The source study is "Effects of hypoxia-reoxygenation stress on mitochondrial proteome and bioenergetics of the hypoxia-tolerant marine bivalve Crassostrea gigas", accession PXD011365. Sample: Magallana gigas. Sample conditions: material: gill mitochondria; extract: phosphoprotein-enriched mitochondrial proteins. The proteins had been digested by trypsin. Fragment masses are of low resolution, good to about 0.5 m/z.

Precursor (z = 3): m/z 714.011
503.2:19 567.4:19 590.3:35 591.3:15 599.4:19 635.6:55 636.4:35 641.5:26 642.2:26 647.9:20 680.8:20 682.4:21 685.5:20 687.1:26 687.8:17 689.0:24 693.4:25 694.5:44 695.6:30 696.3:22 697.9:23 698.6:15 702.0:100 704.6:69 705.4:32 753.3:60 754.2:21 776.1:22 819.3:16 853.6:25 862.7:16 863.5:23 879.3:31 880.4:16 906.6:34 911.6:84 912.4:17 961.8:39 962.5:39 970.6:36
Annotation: y5 at 503.2, y6 at 590.3, y7 at 753.3, y11^2 at 567.4, y13^2 at 689.0, y16^2 at 853.6, y18^2 at 970.6, b6 at 693.4, b8 at 879.3, b13^2 at 694.5, b14^2 at 776.1, b15^2 at 819.3, b17^2 at 906.6, y6 iso1 at 591.3, y7 iso1 at 754.2, b8 iso1 at 880.4
Best match: SLSM(+15.99)EEADKPLGIYSSSPGR
Estimated confidence: high, 99%
Lower-ranked matches: none found
Chemical formula: C90H146N24O34S
Observed mass: 2139.011 Da